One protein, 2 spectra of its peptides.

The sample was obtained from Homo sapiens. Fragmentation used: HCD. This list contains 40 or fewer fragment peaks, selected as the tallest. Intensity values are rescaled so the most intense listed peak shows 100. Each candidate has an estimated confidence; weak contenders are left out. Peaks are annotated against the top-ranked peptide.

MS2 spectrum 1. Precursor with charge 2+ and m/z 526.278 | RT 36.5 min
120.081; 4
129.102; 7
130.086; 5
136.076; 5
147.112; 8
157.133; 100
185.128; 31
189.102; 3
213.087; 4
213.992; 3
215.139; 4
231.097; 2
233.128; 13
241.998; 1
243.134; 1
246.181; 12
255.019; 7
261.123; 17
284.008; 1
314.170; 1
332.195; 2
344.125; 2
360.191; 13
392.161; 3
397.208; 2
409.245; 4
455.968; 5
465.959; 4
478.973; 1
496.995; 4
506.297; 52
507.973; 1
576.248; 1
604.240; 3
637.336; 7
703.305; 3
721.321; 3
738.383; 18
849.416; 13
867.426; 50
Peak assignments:
a2 157.133
y4 506.297
y7 867.426
b2 185.128
y6 738.383
PY internal 261.123
y7-H2O 849.416
PYV internal 360.191
PY-CO internal 233.128
y2 246.181
y1 147.112
y5 637.336
y1-H2O 129.102
y1-NH3 130.086
imm(Y) 136.076
y3 409.245
IE-CO internal 215.139
ET-H2O internal 213.087
MPY internal 392.161
b4-H2O 397.208
ET internal 231.097
IE internal 243.134
b3 314.170
Putative peptide: AIETMPYVK
Estimated probability: 99%
Alternative assignments: none found

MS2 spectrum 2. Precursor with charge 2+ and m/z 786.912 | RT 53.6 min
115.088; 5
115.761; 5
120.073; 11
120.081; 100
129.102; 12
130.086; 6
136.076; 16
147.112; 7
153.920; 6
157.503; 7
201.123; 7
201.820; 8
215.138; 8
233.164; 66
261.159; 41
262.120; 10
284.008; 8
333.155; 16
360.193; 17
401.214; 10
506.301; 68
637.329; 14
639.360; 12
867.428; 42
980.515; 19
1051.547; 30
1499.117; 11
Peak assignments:
imm(F) 120.081
y4 506.301
a2 233.164
y7 867.428
b2 261.159
y9 1051.547
y8 980.515
PYV internal 360.193
imm(Y) 136.076
FNA internal 333.155
y5 637.329
y1-H2O 129.102
FN internal 262.120
y1 147.112
y1-NH3 130.086
Putative peptide: FLFNAIETMPYVK
Estimated probability: 99%
Alternative assignments: none found

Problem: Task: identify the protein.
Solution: Ribonucleoside-diphosphate reductase subunit M2 B (RRM2B, Q7LG56).

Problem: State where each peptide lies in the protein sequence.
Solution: FLFNAIETMPYVK (154-166), AIETMPYVK (158-166).

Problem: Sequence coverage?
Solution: Of the 351 residues in the protein, the peptides cover 13, or 4%.